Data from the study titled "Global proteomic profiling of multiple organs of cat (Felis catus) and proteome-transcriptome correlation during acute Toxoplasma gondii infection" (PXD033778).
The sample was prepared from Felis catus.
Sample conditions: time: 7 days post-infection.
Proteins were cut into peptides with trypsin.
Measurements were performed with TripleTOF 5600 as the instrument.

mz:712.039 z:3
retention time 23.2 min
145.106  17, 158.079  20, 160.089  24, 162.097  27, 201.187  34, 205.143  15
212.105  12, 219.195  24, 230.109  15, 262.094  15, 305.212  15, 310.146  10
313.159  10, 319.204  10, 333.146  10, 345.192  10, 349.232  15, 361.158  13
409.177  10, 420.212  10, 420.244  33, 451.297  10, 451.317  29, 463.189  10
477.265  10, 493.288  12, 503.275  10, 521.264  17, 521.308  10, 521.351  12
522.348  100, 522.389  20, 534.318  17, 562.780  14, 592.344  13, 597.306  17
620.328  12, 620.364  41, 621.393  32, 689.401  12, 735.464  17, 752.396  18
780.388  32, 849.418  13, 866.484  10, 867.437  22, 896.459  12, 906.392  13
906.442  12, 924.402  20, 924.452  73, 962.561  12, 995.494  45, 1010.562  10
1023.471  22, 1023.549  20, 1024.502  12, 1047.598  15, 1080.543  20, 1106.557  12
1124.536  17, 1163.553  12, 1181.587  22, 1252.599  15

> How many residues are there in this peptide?
It has 15 residues.

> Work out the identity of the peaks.
305.21 tag ion; 420.24 b1; 451.32 y1; 477.27 y6++; 493.29 a2; 503.28 b2-H2O; 522.35 y2; 620.36 b3; 735.46 y4; 752.40 a4; 780.39 b4; 849.42 b5-H2O; 906.44 b6-H2O; 924.45 b6; 1010.56 y7; 1106.56 b8-H2O; 1124.54 b8; 1163.55 b9-H2O; 1181.59 b9; 1252.60 b10

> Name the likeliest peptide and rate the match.
[iTRAQ8plex]-DTVC[Carbamidomethyl]SGVTGAM[Oxidation]NVAK[iTRAQ8plex]
Assignment confidence: very strong

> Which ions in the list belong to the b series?
b1, b3, b4, b6, b8, b9 and b10.